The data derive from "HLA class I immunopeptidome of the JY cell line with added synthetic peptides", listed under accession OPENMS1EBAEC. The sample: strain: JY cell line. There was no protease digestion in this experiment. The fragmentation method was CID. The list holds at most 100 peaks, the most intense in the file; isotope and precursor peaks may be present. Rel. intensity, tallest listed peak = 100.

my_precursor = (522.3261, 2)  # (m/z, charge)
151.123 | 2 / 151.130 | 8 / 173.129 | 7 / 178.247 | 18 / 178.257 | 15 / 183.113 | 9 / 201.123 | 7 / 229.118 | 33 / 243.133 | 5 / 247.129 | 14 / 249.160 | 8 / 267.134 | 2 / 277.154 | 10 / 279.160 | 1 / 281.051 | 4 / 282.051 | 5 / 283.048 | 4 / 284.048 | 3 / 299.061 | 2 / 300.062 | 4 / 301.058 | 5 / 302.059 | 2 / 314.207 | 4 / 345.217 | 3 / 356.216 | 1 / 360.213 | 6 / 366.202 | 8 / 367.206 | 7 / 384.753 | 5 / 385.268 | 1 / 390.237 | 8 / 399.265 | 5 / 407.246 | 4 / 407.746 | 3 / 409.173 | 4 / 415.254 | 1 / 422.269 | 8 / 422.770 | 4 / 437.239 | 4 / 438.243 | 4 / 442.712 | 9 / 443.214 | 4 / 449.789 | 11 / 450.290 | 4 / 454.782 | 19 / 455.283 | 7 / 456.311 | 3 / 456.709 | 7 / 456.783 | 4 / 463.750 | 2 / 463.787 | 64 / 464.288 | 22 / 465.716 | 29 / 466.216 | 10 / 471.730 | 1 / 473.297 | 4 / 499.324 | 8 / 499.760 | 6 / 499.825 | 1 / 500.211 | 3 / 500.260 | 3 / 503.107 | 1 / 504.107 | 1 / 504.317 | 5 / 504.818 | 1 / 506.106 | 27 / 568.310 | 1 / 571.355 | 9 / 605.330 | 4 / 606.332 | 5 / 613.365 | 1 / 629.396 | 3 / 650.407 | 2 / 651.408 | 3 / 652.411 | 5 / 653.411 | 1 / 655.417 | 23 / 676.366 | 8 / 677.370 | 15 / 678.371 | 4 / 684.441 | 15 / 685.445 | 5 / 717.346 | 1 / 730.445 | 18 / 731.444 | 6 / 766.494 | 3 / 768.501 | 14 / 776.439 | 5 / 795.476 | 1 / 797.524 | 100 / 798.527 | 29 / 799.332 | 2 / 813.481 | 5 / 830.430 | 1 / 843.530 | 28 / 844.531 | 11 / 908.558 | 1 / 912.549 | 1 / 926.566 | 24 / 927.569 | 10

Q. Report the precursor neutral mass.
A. It is 1042.638 Da, since (m/z − 1.00728) × 2 gives that value.

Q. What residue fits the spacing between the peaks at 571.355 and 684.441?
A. Taking the difference yields 113.086, in agreement with leucine or isoleucine (L/I), residue mass 113.084.

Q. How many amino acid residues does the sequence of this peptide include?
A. 9 residues.

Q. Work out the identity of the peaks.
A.
ion	m/z
y2	247.13
y3	360.21
y4	473.30
y5	629.40
y6	730.45
y7	843.53
y7^2+	422.27
b2	201.12
b3	314.21
b4	415.25
b5	571.36
b6	684.44
b7	797.52
b7^2+	399.27
b8	926.57
b8^2+	463.79
y2-H2O	229.12
y4-H2O	455.28
b2-H2O	183.11
b8-H2O	908.56
b8-H2O^2+	454.78
a2	173.13
internal LE	243.13
internal LLE	356.22
y7^2+ 13C	422.77
b8^2+ 13C	464.29
b6 13C	685.45
y6 13C	731.44
b7 13C	798.53
y7 13C	844.53
b8 13C	927.57

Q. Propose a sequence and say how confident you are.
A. SLITRLLEV
Assignment confidence: 99%

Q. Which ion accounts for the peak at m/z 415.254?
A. m/z 415.254 represents b4, namely the first 4 residues (SLIT), charge 1+.

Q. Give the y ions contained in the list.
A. y2, y3, y4, y5, y6 and y7.

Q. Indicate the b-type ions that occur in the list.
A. b2, b3, b4, b5, b6, b7 and b8.

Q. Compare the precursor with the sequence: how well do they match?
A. We calculate m/z 522.3266, so the error is -1.0 ppm.